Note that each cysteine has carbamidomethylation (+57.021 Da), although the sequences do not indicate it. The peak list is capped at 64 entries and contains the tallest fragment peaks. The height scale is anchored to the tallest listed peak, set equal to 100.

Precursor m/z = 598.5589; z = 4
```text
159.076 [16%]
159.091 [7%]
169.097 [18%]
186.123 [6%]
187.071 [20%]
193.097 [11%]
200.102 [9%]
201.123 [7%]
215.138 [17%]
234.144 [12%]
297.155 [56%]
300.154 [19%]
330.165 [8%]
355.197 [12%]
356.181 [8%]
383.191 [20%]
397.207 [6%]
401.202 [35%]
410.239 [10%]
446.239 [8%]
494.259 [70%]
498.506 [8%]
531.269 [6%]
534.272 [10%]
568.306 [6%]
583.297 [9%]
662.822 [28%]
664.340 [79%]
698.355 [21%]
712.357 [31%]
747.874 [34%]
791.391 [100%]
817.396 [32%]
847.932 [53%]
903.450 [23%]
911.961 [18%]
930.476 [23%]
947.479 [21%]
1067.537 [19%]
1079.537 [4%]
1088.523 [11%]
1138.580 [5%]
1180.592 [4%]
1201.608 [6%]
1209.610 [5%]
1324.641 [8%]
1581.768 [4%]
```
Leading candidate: ADLTPAQISAVDAAHIWHPYSK
Estimated confidence: 99%
Lower-ranked matches: nothing close
Modified residues: none
Mass error: +1.9 ppm
Matched intensity: 88%
Bond coverage: 18 of 21
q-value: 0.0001
Source protein: Adenosylmethionine-8-amino-7-oxononanoate aminotransferase (bioA, I7FDI4)
Location: 2-23
Fragment ions: 159.076 (a2), 159.091 (Imm-W), 169.097 (internal-PA), 187.071 (b2), 200.102 (internal-AQ), 201.123 (internal-IS), 215.138 (internal-LT), 234.144 (y2), 297.155 (internal-PAQ), 300.154 (b3), 330.165 (internal-DLT), 383.191 (b4-H2O), 397.207 (y3), 401.202 (b4), 410.239 (internal-PAQI), 494.259 (y4), 534.272 (y8++), 568.306 (internal-PAQISA), 662.822 (y11++), 664.340 (y18+++), 712.357 (y12++), 747.874 (y13++), 791.391 (y14++), 817.396 (y6), 847.932 (y15++), 903.450 (y16-NH3++), 911.961 (y16++), 930.476 (y7), 947.479 (y17++), 1067.537 (y8), 1079.537 (b20++), 1138.580 (y9), 1209.610 (y10), 1324.641 (y11), 1581.768 (y14)

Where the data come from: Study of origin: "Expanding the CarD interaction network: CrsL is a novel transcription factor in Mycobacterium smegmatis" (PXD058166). Sample organism: Mycolicibacterium smegmatis. Peptides were generated by digestion with trypsin. Fragmentation was carried out by HCD, with Orbitrap Fusion Lumos as the instrument.